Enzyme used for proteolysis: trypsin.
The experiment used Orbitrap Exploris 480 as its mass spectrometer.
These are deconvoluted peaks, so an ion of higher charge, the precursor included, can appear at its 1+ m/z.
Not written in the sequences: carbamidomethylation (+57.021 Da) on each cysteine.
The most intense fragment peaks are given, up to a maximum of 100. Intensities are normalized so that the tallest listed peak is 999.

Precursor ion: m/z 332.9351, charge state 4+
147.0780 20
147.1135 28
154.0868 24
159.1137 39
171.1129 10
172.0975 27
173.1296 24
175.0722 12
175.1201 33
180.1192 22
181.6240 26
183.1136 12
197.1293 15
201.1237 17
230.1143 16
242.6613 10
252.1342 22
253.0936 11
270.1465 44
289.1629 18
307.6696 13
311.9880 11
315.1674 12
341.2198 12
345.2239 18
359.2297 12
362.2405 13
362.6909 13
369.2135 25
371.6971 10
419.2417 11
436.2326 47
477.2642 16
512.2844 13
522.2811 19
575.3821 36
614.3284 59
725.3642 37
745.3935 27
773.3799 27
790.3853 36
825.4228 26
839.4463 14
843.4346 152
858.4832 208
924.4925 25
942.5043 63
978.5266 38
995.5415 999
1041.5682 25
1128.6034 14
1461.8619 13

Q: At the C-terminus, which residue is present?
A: Lysine, K.

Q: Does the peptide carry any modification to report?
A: No modification to report.

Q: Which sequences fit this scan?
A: LSSVVTQHDSKK
Confidence: 99%

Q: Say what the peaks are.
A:
- 147.1135: y1
- 362.2405: y3
- 181.6240: y3(2+)
- 477.2642: y4
- 614.3284: y5
- 307.6696: y5(2+)
- 371.6971: y6(2+)
- 843.4346: y7
- 942.5043: y8
- 1041.5682: y9
- 1128.6034: y10
- 201.1237: b2
- 725.3642: y6-NH3
- 362.6909: y6-H2O(2+)
- 825.4228: y7-H2O
- 924.4925: y8-H2O
- 512.2844: y9-H2O(2+)
- 183.1136: b2-H2O
- 270.1465: b3-H2O
- 369.2135: b4-H2O
- 173.1296: a2

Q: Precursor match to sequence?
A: Taking 332.9347 as the calculated m/z, the error equals +1.3 ppm.